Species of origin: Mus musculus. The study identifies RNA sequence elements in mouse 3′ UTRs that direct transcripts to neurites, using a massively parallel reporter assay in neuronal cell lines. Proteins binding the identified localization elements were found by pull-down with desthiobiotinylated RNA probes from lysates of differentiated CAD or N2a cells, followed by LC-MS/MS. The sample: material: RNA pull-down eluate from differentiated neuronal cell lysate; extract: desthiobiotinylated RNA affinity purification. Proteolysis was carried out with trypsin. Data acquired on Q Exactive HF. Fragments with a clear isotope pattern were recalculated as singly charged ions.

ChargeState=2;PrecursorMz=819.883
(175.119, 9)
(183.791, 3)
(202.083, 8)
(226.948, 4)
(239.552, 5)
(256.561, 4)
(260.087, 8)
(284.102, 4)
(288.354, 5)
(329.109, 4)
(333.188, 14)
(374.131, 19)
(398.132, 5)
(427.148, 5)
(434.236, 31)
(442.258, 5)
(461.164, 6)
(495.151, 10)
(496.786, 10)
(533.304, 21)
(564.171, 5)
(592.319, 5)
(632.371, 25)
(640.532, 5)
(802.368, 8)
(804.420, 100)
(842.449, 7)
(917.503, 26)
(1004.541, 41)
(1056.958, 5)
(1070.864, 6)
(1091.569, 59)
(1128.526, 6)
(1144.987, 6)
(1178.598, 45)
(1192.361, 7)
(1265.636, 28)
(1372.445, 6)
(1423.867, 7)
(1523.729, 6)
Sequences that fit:
  SGDNSSSSLGDVVTGTR (99%)
Mods: none; Molecular formula: C63H107N21O30; Calculated mass: 1637.7493 Da; Bond coverage: 12 of 16; Protein's organism: Mus musculus; Order not shown by the fragments: S1-D3, G10-D11, G15-T16
Peak labels:
y1	175.119
int NS	202.083
b3	260.087
y3	333.188
b4	374.131
y4	434.236
b5	461.164
y5	533.304
y6	632.371
y8	804.420
y9	917.503
y10	1004.541
y11	1091.569
y12	1178.598
y13	1265.636